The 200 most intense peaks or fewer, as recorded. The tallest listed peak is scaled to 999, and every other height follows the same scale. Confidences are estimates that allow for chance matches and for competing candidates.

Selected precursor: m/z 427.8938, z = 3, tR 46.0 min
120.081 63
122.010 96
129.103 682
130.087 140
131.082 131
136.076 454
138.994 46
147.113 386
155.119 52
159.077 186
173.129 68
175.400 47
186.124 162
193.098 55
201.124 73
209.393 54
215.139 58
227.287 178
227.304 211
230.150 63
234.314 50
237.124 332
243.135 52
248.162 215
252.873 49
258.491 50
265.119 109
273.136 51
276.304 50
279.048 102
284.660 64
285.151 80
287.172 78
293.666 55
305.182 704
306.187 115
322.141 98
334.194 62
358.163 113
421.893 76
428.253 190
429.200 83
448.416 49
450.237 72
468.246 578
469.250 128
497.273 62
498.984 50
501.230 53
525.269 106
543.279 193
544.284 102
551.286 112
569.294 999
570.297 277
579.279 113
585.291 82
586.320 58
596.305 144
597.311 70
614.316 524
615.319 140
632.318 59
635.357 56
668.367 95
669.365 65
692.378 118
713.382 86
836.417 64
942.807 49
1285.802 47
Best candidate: GKLEDAVTYGTK
Conf.: very strong, 99%
PTMs: none
Theoretical neutral mass: 1280.6612 Da
Precursor error: -1.3 ppm
Intensity explained: 79%
Backbone bonds with an ion: 8 of 11
Order not fixed by the main ion series: G1-K2, L3-D5
Marked peaks: 129.103 y1-H2O; 130.087 y1-NH3; 131.082 internal GT-CO; 136.076 imm. Y; 147.113 y1; 159.077 internal GT; 173.129 internal VT-CO; 186.124 b2; 201.124 internal VT; 215.139 internal LE-CO; 230.150 y2-H2O; 237.124 internal TY-CO; 243.135 internal LE; 248.162 y2; 265.119 internal TY; 285.151 y5 2+; 287.172 y3-H2O; 305.182 y3; 306.187 y3 isotope; 322.141 internal TYG; 358.163 internal LED; 421.893 parent-H2O 3+; 429.200 internal LEDA; 450.237 y4-H2O; 468.246 y4; 469.250 y4 isotope; 525.269 b5-H2O; 543.279 b5; 544.284 b5 isotope; 551.286 y5-H2O; 569.294 y5; 570.297 y5 isotope; 586.320 a6; 596.305 b6-H2O; 597.311 b6-H2O isotope; 614.316 b6; 615.319 b6 isotope; 668.367 y6; 669.365 y6 isotope; 713.382 b7; 836.417 y8-H2O

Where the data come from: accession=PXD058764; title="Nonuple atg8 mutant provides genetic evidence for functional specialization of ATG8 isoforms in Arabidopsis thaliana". The origin of the sample is Arabidopsis thaliana. Digestion of the proteins employed trypsin. For these measurements the instrument was Orbitrap Exploris 480 and fragmentation was done by HCD.